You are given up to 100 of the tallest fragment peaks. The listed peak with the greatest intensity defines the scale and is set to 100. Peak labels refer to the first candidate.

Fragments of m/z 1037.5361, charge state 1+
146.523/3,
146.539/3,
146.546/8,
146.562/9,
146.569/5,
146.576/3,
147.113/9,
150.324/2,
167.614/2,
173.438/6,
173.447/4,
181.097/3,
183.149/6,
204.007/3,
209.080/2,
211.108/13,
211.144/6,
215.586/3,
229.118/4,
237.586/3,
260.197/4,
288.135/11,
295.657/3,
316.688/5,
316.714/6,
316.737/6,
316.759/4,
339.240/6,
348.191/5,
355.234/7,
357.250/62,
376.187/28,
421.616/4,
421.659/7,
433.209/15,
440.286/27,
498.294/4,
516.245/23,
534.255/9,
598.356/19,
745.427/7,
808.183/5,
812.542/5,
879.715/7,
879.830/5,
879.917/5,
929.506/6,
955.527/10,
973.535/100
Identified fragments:
mz,ion
229.118,b2
376.187,b3
534.255,b5
355.234,y4-18
516.245,b5-18
348.191,a3
Candidate: LDFSAMVLAA
Reliability: about even
Not ruled out: LDFSAM[+15.9949]LPK - less likely; LDFSAM[+15.9949]PLK - less likely

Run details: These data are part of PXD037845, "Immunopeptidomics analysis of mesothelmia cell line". The origin of the sample is Homo sapiens. Protease digestion: not performed. Instrument: Orbitrap Fusion.